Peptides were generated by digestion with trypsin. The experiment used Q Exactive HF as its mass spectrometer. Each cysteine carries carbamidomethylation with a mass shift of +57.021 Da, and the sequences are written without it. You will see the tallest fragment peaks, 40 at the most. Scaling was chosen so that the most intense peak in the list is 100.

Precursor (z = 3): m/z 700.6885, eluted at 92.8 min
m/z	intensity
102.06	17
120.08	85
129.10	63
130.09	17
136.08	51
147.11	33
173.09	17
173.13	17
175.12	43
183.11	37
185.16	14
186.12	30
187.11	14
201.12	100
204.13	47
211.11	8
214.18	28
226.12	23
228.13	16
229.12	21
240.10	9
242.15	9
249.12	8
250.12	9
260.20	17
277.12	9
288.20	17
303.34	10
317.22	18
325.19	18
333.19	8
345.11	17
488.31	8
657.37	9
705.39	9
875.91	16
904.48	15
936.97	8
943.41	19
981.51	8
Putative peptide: EVFGKPQVSM[+15.9949]FEM[+15.9949]AGLIGK
Match confidence: 0.90
Could also be: nothing close
Mods: oxidation on M10 and oxidation on M13
Elemental formula: C94H150N22O28S2
Mass error: +0.3 ppm
Matched intensity: 61%
Bond coverage: 6 of 18
Order not shown by the fragments: E1-V2, F3-M10, F11-E12, M13-L16
Annotated peaks:
201.12 a2
120.08 immonium F
129.10 y1-H2O
204.13 y2
147.11 y1
186.12 y2-H2O
226.12 internal-PQ
229.12 b2
317.22 y3
325.19 internal-PQV
102.06 a1
130.09 y1-NH3
228.13 internal-QV
187.11 y2-NH3
242.15 internal-AGL
277.12 internal-FE
705.39 y7
249.12 internal-FE-CO
981.51 y9
211.11 b2-H2O
333.19 internal-FGK